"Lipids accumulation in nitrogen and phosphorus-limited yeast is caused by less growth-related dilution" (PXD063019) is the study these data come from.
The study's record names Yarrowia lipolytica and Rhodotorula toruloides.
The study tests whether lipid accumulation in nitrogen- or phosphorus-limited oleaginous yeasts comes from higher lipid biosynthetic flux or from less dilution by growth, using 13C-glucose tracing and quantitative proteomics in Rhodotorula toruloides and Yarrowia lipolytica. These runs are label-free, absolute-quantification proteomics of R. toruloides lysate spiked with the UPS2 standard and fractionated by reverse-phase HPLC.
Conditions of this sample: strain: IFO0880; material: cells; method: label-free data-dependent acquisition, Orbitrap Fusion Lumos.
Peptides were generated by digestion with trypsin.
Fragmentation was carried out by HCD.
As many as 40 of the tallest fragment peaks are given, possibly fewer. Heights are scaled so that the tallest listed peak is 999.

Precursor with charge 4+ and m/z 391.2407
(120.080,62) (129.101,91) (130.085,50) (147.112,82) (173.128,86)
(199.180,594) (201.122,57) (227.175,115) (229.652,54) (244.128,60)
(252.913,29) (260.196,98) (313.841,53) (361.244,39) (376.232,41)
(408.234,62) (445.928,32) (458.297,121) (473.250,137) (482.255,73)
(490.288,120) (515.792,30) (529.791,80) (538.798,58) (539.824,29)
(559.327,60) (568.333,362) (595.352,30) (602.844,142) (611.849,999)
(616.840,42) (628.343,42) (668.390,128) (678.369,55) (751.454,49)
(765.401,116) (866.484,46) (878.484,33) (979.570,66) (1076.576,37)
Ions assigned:
| m/z | ion |
|---|---|
| 147.112 | y1 +K |
| 260.196 | y2 +L |
| 361.244 | y3 +T |
| 458.297 | y4 +P |
| 229.652 | y4++ |
| 595.352 | y5 +H |
| 751.454 | y6 +R |
| 376.232 | y6++ |
| 866.484 | y7 +D |
| 979.570 | y8 +L |
| 490.288 | y8++ |
| 539.824 | y9++ +V |
| 568.333 | y10++ +G |
| 611.849 | y11++ +S |
| 408.234 | y11+++ |
| 668.390 | y12++ +L |
| 445.928 | y12+++ |
| 227.175 | b2 +LI |
| 129.101 | y1-H2O |
| 130.085 | y1-NH3 |
| 559.327 | y10-H2O++ |
| 602.844 | y11-H2O++ |
| 199.180 | a2 |
| 173.128 | int(LS-CO) |
| 201.122 | int(LS) |
| 244.128 | int(SGV) |
Call: LILSGVLDRHPTLK 99%
Formula: C71H124N20O19
Calculated monoisotopic mass: 1560.9352 Da
Precursor error: -0.9 ppm
Measured neutral mass: 1560.934 Da
Residues whose order the peaks leave open: none